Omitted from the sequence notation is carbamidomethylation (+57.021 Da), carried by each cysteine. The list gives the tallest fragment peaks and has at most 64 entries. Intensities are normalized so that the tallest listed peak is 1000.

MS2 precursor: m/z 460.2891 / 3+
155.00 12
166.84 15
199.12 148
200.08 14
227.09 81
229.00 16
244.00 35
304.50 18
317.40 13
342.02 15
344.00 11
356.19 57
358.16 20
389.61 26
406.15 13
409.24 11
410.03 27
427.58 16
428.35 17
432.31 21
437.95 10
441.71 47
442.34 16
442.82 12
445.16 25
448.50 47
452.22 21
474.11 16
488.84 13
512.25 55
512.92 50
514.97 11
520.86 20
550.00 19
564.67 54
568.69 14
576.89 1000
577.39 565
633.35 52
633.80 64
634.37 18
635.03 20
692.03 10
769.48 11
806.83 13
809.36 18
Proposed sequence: ILEVPVGRGLLGR
Match confidence: 0.90
Modified residues: none | Chemical formula: C62H111N19O16 | Calculated monoisotopic mass: 1377.8456 Da | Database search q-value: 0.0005 | Source protein: ATP synthase subunit alpha (atpA, P0ABB2) | Position in protein: 94-106 | Taxon: Escherichia coli | Neutral mass: 1377.845 Da | Order not fixed by the main ion series: V4-R13
Peak assignments: 199.12 [a(2)], 227.09 [b(2)], 356.19 [b(3)], 512.25 [y(10)^2+], 576.89 [y(11)^2+]

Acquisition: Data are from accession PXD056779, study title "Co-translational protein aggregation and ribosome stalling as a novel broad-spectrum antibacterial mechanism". The sample is from Escherichia coli. Conditions of this sample: material: cells. The proteins had been digested by trypsin. Spectra from LTQ Orbitrap Elite. The fragment scans are low resolution (about ±0.5 m/z).